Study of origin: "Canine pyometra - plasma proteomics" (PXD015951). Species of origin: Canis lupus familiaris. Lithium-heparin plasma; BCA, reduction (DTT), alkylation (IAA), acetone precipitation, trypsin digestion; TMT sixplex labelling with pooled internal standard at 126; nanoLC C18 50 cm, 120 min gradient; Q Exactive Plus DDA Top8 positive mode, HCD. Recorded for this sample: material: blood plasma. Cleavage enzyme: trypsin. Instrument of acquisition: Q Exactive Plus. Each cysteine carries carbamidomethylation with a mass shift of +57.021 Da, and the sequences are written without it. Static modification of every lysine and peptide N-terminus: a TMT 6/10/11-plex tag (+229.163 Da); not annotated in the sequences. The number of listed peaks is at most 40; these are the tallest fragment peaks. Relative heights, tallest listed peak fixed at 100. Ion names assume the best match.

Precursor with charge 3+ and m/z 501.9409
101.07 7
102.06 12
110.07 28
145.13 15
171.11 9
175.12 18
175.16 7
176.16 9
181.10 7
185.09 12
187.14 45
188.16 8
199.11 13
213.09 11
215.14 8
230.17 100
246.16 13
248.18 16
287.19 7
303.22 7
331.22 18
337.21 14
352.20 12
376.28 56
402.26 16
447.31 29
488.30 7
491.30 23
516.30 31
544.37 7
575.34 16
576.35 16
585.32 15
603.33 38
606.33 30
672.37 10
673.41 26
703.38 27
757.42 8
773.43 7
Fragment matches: 376.28 is y1 +K, 491.30 is y2 +D, 246.16 is y2²⁺, 606.33 is y3 +D, 703.38 is y4 +P, 352.20 is y4²⁺, 331.22 is b1 +T, 402.26 is b2 +A, 516.30 is b3 +N, 603.33 is b4 +S, 585.32 is b4-H2O, 303.22 is a1, 488.30 is a3, 575.34 is a4, 230.17 is intact tag
Likeliest peptide: TANSPTPDDK (0.99)
Modified residues: only the fixed ones
Formula: C58[13C]8H108N14[15N]2O23
Calculated mass: 1502.7982 Da
Precursor mass error: +1.8 ppm
Share of listed intensity explained: 54%
Bond coverage: 8 of 9
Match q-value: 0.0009
Observed mass: 1502.801 Da